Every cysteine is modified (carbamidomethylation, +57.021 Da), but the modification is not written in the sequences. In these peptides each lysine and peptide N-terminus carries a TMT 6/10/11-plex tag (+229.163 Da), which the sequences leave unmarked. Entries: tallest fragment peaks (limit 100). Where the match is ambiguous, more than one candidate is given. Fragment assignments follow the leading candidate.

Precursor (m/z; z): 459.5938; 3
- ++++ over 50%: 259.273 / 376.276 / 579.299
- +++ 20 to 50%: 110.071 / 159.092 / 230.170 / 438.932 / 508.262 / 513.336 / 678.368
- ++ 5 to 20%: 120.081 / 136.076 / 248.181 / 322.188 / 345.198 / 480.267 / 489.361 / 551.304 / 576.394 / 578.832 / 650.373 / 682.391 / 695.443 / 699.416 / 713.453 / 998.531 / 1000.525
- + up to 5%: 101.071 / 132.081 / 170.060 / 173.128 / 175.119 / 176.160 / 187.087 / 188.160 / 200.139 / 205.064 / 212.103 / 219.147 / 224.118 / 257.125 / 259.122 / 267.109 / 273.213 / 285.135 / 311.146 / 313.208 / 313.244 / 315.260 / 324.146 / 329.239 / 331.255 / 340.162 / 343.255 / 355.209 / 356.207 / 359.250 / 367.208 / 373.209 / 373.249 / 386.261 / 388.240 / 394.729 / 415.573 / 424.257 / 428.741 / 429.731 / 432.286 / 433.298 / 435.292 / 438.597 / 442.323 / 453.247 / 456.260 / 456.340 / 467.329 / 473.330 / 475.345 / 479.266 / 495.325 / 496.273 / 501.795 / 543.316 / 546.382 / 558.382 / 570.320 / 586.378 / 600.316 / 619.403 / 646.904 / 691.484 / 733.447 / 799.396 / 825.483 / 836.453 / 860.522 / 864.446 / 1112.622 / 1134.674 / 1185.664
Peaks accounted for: 376.276 [y1], 513.336 [y2], 699.416 [y3], 345.198 [b1], 508.262 [b2], 579.299 [b3], 678.368 [b4], 864.446 [b5], 359.250 [y1-NH3], 495.325 [y2-H2O], 682.391 [y3-NH3], 480.267 [a2], 551.304 [a3], 650.373 [a4], 836.453 [a5], 324.146 [internal-WH], 110.071 [imm H], 136.076 [imm Y], 159.092 [imm W], 230.170 [intact tag]
Sequences that fit:
1) DYAVWHK: confident
Mods: only the fixed ones
Formula: C60[13C]8H99N13[15N]2O15
Calculated mass: 1375.7654 Da
Protein: Surfactin synthase subunit 2 (srfAB, Q04747)
Location: 1216-1222
Organism: Bacillus subtilis

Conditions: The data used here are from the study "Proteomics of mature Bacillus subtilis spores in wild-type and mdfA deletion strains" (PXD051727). Biological source: Bacillus subtilis PY79. Experimental condition: strain: PY79; material: mature spores; extract: high pH reversed-phase peptide fraction; fraction: 5. Protease for the digest: trypsin. The mass spectrometer used for acquisition was Orbitrap Fusion.